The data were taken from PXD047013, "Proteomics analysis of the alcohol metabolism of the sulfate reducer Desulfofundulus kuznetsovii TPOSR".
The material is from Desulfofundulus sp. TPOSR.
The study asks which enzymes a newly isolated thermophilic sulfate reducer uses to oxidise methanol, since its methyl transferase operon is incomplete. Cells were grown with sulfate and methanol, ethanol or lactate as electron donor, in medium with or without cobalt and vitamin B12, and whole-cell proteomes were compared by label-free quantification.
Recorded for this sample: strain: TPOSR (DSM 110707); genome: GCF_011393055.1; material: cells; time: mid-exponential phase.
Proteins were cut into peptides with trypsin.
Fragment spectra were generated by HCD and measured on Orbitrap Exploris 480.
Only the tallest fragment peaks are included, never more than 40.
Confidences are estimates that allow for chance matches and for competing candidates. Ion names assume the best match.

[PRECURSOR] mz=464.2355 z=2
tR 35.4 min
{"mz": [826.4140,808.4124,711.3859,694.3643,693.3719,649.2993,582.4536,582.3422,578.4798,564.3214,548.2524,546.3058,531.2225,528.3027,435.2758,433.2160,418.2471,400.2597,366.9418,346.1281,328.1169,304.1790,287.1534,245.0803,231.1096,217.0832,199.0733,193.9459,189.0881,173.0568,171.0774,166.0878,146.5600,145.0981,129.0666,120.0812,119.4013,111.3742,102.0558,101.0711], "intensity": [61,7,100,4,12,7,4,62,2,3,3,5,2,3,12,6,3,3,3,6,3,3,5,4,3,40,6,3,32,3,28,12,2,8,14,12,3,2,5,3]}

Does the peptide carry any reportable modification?
Modifications to report: none.

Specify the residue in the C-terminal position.
The residue is phenylalanine (F).

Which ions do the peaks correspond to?
y1 166.09
y3 435.28
y4 582.34
y5 711.39
y6 826.41
b2 217.08
b3 346.13
b5 649.30
y3-NH3 418.25
y5-H2O 693.37
y5-NH3 694.36
y6-H2O 808.41
b2-H2O 199.07
b3-H2O 328.12
a2 189.09
internal DE 245.08
internal FR 304.18
internal EFRL 546.31
internal DEFR 548.25
immonium E 102.06
immonium F 120.08

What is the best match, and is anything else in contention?
TDEFRLF (confident)

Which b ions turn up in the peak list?
b2, b3 and b5.

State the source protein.
Elongation factor Ts (tsf, A0A6N7IQV3, Desulfofundulus thermobenzoicus), residues 88 to 94; number of other genes with the same peptide: 1.